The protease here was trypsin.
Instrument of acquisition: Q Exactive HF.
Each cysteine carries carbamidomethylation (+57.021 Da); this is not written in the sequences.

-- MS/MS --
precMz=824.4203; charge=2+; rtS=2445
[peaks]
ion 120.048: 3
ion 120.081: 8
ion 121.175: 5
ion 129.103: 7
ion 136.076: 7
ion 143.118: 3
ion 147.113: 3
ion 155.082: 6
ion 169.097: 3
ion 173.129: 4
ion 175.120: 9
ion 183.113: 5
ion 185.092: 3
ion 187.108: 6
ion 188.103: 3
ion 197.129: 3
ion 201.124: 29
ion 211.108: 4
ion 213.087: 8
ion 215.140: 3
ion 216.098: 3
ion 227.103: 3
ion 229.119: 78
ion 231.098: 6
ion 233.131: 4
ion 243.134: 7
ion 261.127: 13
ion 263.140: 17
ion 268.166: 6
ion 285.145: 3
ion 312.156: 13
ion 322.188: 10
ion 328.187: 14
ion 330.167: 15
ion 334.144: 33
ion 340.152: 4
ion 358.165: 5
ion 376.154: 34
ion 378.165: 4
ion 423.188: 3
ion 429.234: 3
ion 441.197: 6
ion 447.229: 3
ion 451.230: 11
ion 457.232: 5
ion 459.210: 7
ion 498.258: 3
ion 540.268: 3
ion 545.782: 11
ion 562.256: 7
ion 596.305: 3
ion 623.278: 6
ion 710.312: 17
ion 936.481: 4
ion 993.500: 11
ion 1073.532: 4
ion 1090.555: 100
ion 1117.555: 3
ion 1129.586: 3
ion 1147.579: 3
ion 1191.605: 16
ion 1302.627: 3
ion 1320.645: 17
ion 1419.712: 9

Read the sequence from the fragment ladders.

A neutral mass of 1646.826 Da follows from the precursor at m/z 824.4203 with charge 2+.

y ions read from the C-terminal end; the starting point is water plus a proton (19.018):
y1 175.120: +156.102 = R
y2 322.188: +147.068 = F
y3 451.230: +129.042 = E
y5 623.278: +172.048 = a gap consistent with D + G
y6 710.312: +87.034 = S
y8 936.481: +226.169 = a gap consistent with L/I + L/I
y9 993.500: +57.019 = G
y10 1090.555: +97.055 = P
y11 1191.605: +101.050 = T
y12 1320.645: +129.040 = E
y13 1419.712: +99.067 = V
From the final y ion to the whole peptide (MH+): 228.12 = a gap consistent with D + L/I, or E + V

b series, reading in from the N-terminus, initial value a proton (1.007):
b2 229.119: +228.112 = a gap consistent with D + L/I, or E + V, or M + P
b3 328.187: +99.068 = V
b4 457.232: +129.045 = E

That gives <228.112>VETPG<226.169>S<172.048>EFR; these steps do not settle the rest.

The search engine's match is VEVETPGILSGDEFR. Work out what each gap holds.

228.112: VE, 228.111 by calculation
226.169: IL, 226.168 by calculation
172.048: GD, 172.048 by calculation
Whole peptide: calculated 1646.815 Da, measured 1646.826.

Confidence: 99%
Peak assignments:
  120.081 immonium F
  155.082 internal PG
  175.120 y1
  201.124 a2
  211.108 b2-H2O
  213.087 internal ET-H2O
  229.119 b2
  231.098 internal ET
  268.166 internal PGI
  312.156 internal VET-H2O
  322.188 y2
  328.187 b3
  330.167 internal VET
  429.234 a4
  451.230 y3
  457.232 b4
  459.210 internal EVET
  540.268 b5-H2O
  545.782 y10^2
  596.305 y11^2
  623.278 y5
  710.312 y6
  936.481 y8
  993.500 y9
  1073.532 y10-NH3
  1090.555 y10
  1191.605 y11
  1302.627 y12-H2O
  1320.645 y12
  1419.712 y13